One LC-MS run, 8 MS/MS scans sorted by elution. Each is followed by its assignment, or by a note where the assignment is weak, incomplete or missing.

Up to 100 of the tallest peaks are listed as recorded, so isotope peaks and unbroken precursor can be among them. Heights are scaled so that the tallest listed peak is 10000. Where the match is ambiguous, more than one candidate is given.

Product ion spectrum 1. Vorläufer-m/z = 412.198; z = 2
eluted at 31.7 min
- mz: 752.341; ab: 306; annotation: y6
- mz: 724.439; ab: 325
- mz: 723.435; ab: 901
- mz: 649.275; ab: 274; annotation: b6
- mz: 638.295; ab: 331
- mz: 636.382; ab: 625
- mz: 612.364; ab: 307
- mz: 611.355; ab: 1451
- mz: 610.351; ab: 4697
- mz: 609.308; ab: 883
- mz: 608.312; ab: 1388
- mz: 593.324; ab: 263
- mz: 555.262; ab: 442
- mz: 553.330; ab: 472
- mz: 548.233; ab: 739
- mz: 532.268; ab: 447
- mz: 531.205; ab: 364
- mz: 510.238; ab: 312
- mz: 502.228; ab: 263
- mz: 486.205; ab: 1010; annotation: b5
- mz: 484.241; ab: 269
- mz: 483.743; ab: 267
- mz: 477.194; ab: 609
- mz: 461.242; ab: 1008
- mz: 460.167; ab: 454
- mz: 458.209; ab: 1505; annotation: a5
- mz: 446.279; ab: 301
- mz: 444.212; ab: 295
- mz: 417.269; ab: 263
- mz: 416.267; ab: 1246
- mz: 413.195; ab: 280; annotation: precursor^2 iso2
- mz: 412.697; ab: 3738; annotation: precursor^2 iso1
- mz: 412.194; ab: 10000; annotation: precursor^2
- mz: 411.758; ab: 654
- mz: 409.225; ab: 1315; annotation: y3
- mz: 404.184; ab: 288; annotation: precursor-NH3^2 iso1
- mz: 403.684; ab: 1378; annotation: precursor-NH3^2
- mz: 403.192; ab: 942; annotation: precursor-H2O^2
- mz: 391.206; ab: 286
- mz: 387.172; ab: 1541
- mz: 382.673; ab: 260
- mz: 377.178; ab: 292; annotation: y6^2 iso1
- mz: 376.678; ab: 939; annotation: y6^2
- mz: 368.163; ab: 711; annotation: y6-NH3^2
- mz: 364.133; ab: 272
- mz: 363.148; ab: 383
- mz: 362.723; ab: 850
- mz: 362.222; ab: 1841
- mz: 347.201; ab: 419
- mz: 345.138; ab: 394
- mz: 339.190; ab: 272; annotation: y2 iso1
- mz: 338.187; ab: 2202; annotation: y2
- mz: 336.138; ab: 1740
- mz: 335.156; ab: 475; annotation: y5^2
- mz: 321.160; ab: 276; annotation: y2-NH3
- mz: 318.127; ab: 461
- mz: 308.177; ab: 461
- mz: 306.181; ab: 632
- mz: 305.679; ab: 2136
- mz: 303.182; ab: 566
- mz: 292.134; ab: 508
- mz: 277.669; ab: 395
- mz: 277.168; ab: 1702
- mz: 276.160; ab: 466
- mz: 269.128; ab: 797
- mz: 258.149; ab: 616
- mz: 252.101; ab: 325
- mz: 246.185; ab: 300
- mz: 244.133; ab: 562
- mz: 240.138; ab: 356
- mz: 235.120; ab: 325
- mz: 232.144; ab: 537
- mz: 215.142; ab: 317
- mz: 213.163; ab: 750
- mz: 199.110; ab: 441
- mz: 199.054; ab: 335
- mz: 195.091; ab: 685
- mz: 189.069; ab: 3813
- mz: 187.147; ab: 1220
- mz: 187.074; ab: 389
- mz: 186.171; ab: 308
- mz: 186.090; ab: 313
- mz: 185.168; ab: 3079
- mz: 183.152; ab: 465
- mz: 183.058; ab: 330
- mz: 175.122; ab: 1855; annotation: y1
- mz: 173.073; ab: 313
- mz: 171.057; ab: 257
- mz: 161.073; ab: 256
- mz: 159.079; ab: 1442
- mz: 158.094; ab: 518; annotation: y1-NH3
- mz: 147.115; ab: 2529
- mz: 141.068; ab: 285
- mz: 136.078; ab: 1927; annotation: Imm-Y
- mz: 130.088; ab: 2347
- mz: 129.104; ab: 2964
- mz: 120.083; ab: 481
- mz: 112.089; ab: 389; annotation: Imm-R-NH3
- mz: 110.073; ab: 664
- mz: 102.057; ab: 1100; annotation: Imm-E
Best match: AT[Dehydrated]EMAYR (prob. 55%); alternatively ATE[Dehydrated]MAYR (prob. 35%)
Protein match: ATP-dependent zinc metalloprotease FtsH (ftsH, A0A1D2KGM4)

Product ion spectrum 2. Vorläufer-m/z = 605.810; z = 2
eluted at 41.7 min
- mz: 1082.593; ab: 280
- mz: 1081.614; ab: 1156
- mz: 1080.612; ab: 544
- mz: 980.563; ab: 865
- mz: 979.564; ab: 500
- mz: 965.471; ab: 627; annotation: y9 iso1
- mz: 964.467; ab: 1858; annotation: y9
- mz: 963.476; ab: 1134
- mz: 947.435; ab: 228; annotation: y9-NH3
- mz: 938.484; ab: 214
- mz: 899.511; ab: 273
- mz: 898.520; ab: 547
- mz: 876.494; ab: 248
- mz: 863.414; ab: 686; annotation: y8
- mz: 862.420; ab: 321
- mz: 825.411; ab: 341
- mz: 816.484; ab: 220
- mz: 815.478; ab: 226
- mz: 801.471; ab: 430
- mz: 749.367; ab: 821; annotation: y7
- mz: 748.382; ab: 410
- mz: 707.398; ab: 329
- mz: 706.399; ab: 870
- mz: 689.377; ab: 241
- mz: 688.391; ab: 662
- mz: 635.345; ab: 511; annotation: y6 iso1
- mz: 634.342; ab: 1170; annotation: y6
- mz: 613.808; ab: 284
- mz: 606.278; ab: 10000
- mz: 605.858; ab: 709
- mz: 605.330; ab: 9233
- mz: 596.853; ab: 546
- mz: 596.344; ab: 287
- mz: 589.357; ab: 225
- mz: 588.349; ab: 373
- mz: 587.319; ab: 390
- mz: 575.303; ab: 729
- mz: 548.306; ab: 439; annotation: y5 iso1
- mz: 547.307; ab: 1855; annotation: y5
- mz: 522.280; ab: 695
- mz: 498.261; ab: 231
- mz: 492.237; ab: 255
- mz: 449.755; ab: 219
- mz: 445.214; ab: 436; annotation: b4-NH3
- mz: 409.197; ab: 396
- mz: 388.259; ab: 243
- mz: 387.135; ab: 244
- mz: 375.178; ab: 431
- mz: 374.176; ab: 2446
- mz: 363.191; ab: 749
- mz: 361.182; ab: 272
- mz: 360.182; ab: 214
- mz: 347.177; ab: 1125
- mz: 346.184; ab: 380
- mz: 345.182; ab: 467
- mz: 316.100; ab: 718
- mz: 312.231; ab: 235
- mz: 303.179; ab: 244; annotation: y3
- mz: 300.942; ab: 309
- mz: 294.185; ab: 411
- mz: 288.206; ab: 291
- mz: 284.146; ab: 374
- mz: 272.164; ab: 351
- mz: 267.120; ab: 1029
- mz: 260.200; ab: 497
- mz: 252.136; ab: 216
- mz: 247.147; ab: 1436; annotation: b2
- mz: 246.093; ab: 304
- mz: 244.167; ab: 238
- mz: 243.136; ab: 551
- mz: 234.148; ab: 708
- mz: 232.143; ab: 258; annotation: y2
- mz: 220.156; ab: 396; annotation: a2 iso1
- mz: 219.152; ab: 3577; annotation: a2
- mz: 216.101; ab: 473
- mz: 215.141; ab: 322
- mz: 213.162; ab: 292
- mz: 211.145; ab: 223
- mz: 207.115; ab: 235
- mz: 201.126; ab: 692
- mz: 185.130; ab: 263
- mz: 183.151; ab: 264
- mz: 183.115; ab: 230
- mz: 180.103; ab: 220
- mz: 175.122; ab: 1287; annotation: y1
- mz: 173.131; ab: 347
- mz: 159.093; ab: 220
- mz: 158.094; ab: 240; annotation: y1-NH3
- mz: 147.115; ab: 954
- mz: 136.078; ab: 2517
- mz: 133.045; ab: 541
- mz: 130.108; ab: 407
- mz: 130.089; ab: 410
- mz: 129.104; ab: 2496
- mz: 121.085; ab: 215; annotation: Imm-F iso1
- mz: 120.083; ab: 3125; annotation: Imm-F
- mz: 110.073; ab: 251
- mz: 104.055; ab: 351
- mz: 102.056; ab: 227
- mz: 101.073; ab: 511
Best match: FVTNN[Deamidated]SPFAGR (prob. 80%); alternatively FVTN[Deamidated]NSPFAGR (prob. 20%)
Protein match: Large ribosomal subunit assembly factor BipA (typA, A0A1D2L7H3)

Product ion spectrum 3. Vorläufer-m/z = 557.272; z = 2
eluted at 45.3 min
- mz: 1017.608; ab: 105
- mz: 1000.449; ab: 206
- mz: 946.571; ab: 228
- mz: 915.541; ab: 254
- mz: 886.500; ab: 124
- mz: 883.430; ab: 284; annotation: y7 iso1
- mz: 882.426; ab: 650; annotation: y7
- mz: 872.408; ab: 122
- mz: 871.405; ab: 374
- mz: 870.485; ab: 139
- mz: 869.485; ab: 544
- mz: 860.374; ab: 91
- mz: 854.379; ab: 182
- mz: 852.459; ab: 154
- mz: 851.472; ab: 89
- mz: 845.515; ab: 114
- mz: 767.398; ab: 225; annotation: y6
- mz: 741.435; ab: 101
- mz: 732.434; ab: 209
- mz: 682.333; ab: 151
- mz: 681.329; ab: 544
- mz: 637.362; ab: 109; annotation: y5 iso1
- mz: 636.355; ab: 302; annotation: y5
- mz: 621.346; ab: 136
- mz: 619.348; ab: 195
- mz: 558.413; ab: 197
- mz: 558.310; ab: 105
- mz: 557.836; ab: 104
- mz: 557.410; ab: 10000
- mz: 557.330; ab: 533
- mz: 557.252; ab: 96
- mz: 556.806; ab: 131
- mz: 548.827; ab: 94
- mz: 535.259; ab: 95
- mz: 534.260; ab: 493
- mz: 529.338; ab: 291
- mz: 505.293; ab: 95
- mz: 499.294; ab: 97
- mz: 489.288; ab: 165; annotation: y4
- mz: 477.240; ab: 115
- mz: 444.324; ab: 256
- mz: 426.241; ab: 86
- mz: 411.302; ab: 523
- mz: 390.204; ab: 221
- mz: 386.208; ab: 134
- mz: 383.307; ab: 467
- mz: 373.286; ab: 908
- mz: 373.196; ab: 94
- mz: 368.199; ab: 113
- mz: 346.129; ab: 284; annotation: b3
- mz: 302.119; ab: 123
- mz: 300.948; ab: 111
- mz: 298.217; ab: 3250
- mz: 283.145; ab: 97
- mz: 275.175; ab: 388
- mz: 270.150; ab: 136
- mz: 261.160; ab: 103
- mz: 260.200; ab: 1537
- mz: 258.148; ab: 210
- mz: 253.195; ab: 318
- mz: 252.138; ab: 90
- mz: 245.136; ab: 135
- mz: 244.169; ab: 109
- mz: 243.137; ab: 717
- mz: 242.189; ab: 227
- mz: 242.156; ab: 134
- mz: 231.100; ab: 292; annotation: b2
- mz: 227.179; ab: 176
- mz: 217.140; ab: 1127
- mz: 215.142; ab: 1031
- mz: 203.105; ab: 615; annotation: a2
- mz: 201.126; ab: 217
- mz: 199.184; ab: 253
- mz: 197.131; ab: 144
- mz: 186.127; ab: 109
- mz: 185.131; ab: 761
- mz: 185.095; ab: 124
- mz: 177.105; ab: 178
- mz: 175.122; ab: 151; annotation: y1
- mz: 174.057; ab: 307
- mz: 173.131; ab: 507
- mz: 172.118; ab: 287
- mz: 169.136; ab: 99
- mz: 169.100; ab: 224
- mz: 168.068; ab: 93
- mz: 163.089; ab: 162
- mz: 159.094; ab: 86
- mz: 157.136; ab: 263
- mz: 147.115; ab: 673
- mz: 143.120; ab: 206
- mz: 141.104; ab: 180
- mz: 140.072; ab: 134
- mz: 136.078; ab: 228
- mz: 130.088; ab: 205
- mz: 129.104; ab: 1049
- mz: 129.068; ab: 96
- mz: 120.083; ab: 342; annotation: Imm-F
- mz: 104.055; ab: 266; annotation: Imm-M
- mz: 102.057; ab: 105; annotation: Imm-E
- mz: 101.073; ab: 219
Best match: TEDMFNSLR as its M+1 isotope (prob. 55%)

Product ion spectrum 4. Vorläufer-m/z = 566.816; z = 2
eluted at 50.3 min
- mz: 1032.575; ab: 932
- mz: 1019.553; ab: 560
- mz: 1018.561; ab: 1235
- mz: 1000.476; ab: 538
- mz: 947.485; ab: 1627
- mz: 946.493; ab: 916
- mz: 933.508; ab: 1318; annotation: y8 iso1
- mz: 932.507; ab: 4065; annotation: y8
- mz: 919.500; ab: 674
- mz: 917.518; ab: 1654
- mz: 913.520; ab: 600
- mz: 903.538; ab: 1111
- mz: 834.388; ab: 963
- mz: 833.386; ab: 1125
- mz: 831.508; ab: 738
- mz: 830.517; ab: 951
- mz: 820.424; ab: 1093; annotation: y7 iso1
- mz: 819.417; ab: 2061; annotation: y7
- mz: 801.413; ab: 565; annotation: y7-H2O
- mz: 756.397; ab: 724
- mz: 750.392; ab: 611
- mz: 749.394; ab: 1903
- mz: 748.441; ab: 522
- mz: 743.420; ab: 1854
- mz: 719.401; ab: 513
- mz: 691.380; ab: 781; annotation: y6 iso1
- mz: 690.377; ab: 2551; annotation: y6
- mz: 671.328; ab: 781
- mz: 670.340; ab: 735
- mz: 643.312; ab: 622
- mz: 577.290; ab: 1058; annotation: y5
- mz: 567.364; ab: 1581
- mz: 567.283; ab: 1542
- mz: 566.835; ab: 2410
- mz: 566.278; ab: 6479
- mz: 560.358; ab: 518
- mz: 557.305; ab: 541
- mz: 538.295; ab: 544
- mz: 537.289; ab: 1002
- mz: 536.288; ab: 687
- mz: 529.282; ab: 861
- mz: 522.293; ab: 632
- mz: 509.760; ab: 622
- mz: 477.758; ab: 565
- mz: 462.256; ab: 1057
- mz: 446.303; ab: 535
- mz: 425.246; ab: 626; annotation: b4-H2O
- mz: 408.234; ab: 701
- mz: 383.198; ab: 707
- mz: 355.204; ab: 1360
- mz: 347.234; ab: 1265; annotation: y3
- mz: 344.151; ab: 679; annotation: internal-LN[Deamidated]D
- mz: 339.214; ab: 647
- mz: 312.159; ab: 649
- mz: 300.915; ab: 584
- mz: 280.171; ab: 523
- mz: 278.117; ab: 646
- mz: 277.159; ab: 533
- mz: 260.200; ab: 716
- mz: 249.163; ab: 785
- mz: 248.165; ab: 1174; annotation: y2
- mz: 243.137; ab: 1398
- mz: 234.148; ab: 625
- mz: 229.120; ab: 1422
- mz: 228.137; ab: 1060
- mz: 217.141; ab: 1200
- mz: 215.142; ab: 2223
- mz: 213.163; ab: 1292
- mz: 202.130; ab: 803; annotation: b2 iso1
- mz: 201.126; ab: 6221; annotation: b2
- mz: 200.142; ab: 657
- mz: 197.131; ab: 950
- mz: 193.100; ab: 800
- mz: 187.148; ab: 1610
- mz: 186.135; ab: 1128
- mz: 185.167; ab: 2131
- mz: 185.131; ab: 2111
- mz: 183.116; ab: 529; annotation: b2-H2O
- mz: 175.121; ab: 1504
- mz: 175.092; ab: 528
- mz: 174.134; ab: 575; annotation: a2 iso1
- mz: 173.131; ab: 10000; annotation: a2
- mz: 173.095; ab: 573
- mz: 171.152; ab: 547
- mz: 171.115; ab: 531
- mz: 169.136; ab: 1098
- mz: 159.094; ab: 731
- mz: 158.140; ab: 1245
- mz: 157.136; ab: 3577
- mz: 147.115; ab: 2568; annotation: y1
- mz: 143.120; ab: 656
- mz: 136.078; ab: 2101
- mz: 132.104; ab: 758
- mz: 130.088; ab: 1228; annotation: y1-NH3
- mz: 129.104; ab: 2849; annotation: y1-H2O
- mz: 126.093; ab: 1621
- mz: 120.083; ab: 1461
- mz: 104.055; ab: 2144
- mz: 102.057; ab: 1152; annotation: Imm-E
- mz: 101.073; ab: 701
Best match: SILELN[Deamidated]DVTK (prob. 98%)
Theoretical neutral mass: 1131.6023 Da
Explained intensity: 33%
Backbone bonds with an ion: 7 of 9
Protein match: Putative hemin import ATP-binding protein HrtA (bceA, A0A1D2KUT7)

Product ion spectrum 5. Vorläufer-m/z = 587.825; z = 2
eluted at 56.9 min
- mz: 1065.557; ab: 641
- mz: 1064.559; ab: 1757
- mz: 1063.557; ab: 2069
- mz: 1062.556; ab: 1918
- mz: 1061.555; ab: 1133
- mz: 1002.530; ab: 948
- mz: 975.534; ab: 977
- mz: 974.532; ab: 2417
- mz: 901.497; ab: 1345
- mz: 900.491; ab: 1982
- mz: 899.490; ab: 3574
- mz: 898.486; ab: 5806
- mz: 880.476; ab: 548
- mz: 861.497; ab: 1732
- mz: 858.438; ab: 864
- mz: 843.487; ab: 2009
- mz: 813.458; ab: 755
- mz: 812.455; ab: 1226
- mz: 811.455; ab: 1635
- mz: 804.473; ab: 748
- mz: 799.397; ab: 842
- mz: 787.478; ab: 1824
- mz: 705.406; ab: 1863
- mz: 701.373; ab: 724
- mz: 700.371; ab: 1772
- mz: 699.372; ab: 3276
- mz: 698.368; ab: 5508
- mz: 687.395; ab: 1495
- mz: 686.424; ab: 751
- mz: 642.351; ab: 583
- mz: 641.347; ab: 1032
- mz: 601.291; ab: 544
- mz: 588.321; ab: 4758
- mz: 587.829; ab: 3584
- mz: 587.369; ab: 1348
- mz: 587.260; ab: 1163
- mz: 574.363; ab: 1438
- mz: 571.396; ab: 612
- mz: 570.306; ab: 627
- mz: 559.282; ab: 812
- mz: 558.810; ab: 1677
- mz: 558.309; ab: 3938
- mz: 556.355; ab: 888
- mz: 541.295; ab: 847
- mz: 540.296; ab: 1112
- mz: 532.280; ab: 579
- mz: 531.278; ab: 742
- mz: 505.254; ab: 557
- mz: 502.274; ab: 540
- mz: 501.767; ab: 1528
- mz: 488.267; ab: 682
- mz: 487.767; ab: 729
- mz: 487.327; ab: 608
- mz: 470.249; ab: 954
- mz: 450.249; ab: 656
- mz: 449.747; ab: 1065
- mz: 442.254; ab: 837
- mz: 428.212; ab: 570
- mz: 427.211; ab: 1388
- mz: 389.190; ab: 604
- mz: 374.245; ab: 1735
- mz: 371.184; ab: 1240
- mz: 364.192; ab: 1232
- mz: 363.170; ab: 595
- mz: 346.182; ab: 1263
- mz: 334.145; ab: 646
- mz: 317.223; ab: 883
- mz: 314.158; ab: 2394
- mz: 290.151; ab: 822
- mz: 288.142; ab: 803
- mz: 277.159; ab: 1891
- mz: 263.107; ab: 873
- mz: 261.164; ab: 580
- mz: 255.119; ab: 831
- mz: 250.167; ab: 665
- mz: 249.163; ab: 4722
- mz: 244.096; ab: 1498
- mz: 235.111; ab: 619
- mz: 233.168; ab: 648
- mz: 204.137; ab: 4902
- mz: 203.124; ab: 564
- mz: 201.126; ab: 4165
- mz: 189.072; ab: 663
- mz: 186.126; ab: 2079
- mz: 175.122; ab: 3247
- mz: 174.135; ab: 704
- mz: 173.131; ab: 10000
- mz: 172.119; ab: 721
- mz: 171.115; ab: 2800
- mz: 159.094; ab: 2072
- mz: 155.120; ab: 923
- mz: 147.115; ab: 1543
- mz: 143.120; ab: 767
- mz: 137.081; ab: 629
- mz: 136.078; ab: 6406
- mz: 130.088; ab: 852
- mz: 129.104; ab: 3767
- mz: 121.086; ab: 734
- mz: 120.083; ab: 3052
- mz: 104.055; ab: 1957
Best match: no peptide assigned

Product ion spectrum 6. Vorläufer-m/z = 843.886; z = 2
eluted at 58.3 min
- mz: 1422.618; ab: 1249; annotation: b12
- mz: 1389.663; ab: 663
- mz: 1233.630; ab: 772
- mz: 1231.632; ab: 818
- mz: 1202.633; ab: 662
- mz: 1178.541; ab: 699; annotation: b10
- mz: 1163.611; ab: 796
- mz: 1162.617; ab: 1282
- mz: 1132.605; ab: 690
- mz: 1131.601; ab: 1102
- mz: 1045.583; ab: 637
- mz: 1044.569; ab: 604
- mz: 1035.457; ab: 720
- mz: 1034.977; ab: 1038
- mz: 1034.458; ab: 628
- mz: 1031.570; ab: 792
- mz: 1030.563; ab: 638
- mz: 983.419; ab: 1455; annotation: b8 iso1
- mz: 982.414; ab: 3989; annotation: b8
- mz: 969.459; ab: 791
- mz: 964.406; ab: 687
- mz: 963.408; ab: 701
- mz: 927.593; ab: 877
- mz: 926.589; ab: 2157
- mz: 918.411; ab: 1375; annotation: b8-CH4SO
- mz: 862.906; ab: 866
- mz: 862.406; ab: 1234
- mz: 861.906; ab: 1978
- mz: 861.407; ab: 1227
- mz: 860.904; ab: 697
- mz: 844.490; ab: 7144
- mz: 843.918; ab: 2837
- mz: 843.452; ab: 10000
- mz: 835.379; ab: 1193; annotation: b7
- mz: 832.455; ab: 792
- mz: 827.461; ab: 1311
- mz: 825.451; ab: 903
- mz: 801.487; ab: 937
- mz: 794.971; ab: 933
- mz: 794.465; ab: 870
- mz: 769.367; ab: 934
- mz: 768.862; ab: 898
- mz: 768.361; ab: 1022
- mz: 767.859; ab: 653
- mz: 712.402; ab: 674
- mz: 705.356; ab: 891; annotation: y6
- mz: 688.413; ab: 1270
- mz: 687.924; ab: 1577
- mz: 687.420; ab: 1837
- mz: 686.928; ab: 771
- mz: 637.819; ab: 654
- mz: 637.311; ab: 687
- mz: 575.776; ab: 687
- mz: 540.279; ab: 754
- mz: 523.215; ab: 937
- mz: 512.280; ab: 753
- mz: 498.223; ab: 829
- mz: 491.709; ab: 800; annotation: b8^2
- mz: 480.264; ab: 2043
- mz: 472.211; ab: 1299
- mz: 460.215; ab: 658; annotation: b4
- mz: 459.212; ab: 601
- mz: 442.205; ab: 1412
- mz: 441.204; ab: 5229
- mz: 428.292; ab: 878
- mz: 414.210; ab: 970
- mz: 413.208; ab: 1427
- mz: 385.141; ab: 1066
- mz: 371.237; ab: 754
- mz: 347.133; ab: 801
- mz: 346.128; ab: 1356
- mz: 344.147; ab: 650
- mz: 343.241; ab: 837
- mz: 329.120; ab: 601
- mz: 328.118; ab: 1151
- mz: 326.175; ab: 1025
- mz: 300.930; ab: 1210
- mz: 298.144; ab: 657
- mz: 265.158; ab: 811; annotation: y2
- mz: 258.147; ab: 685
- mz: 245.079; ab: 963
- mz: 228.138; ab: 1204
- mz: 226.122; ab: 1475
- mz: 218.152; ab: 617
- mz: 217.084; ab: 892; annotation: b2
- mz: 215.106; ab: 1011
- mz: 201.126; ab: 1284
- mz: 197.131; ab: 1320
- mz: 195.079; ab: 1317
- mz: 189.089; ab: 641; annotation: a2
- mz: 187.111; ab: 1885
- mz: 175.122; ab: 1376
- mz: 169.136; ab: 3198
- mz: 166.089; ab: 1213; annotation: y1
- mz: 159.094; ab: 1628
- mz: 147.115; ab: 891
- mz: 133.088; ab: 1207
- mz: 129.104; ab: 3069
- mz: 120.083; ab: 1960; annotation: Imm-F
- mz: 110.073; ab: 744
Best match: DTDKPFMM[Oxidation]PVEDVF (prob. 75%)

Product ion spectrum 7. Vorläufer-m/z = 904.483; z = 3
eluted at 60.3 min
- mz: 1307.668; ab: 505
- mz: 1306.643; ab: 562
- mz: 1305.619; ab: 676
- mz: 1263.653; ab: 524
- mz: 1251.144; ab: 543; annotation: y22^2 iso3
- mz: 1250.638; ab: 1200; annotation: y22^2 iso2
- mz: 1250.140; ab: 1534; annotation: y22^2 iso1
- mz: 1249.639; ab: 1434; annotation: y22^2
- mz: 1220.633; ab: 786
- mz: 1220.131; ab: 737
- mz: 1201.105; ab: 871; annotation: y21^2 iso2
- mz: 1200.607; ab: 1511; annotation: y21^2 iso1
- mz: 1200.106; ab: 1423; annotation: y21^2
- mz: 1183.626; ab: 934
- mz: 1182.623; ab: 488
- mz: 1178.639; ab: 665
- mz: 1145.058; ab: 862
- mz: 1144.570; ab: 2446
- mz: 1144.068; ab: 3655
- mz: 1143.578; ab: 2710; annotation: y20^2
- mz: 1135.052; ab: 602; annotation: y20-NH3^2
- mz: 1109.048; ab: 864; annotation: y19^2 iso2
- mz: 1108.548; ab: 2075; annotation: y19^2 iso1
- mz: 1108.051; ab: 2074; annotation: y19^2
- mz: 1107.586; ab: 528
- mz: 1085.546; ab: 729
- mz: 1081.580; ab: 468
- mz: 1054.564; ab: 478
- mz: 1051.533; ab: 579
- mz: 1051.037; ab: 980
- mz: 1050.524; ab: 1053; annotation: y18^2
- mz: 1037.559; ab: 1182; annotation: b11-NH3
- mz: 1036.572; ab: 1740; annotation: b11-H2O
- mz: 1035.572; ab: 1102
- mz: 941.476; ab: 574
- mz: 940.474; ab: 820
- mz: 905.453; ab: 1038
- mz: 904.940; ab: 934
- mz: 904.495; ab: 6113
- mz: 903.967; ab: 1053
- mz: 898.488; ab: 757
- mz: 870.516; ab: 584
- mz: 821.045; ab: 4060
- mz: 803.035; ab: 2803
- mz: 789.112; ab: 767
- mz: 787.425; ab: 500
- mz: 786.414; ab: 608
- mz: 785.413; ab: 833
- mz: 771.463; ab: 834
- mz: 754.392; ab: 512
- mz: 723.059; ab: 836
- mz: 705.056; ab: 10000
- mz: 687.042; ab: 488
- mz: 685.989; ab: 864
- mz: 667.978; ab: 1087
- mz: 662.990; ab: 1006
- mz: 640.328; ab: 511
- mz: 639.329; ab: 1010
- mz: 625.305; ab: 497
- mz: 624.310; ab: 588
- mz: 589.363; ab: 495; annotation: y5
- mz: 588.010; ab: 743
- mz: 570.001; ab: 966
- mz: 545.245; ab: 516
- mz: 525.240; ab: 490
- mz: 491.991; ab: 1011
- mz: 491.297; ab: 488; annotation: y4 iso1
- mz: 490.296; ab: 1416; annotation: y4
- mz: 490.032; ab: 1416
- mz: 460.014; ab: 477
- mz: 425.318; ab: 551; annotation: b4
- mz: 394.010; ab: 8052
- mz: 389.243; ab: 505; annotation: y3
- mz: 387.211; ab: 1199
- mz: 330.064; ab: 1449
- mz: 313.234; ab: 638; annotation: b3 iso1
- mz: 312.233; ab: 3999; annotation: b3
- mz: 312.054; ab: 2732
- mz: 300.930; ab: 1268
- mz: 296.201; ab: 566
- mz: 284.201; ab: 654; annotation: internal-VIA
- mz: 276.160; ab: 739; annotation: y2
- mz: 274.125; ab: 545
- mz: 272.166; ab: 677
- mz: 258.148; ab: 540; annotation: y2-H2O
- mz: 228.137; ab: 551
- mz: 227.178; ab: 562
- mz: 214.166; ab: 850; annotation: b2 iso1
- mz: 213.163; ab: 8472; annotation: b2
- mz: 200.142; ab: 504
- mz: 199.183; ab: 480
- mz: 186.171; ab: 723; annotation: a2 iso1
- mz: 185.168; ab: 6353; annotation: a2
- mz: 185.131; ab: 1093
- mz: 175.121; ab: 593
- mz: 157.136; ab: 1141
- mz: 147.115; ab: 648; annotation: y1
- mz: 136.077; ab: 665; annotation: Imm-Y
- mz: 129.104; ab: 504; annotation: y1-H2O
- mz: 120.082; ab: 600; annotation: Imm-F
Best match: IVVIAN[Deamidated]GEAVSHYFEYSQLVTIEK as its M+1 isotope (prob. 90%)
Theoretical neutral mass: 2709.3901 Da
Explained intensity: 37%
Backbone bonds with an ion: 10 of 23
Protein match: Uncharacterized protein (BTBSAS_10055, A0A1D2KV13)

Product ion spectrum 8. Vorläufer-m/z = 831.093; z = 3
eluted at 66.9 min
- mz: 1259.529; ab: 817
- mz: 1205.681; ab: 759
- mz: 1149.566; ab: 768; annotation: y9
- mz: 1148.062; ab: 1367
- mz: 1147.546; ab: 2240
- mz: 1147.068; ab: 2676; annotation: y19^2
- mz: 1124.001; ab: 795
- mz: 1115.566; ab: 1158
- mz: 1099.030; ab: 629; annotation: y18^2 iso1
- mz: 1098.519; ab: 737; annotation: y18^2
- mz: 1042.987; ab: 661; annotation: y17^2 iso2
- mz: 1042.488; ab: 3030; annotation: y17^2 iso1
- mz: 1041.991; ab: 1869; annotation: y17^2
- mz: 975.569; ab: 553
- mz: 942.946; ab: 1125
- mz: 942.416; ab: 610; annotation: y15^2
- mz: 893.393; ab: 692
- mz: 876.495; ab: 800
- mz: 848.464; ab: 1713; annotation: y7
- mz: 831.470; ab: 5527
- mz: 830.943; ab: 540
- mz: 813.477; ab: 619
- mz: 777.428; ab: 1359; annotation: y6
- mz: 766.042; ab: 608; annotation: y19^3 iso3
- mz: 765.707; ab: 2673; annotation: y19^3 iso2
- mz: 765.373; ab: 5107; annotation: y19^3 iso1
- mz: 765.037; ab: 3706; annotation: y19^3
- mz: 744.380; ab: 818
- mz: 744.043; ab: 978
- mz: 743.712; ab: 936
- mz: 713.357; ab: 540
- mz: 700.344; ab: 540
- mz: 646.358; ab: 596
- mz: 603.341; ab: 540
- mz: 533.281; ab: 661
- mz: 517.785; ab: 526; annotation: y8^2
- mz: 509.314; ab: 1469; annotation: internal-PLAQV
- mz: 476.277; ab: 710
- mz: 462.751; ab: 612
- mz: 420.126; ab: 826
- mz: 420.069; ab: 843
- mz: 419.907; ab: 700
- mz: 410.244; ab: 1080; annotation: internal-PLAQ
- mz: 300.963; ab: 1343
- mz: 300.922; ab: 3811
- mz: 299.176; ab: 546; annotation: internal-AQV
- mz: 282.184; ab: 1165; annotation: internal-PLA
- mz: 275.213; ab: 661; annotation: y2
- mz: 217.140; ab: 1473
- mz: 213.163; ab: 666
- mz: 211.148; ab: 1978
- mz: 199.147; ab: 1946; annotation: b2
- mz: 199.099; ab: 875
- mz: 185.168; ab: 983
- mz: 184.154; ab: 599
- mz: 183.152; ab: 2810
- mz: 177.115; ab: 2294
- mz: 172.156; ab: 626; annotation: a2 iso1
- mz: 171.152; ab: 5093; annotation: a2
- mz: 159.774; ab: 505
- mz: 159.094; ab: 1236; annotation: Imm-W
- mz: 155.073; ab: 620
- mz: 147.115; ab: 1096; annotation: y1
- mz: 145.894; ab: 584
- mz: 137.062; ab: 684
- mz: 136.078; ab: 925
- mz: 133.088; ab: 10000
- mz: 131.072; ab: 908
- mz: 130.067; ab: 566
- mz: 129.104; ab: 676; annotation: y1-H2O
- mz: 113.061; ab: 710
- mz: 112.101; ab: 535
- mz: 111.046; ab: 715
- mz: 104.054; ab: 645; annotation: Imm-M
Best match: VVPLAQVEEETM[Oxidation]DWAEEMLKK (prob. 35%)

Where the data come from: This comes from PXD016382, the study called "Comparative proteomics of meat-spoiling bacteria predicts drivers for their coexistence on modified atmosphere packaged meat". Experimental condition: material: bacterial cells; medium: meat simulation medium; time: exponential growth phase. Cleaved with trypsin. Acquisition: HCD on Q Exactive HF-X.